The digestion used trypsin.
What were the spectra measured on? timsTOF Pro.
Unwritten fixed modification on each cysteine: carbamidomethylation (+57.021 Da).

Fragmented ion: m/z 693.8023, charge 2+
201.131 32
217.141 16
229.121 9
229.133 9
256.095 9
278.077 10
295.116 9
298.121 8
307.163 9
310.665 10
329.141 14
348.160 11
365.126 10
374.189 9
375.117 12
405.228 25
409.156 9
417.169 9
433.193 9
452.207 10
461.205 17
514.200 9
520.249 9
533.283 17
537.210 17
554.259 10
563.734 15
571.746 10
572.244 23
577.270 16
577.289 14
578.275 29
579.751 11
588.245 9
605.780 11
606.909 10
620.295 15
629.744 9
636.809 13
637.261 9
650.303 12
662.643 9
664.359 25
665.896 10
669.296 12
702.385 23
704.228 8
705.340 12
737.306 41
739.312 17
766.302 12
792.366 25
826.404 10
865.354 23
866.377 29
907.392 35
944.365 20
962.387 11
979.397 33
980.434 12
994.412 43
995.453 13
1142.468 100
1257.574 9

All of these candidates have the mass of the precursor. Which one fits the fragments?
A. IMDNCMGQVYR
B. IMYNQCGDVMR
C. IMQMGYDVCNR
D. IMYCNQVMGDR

B = IMYNQCGDVMR.

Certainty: secure, 99%
Annotation:
405.228: y(3)
520.249: y(4)
577.270: y(5)
737.306: y(6)
865.354: y(7)
433.193: y(7)^2
979.397: y(8)
1142.468: y(9)
571.746: y(9)^2
637.261: y(10)^2
650.303: b(5)
962.387: y(8)-17
217.141: a(2)
409.156: MYN internal
537.210: MYNQ internal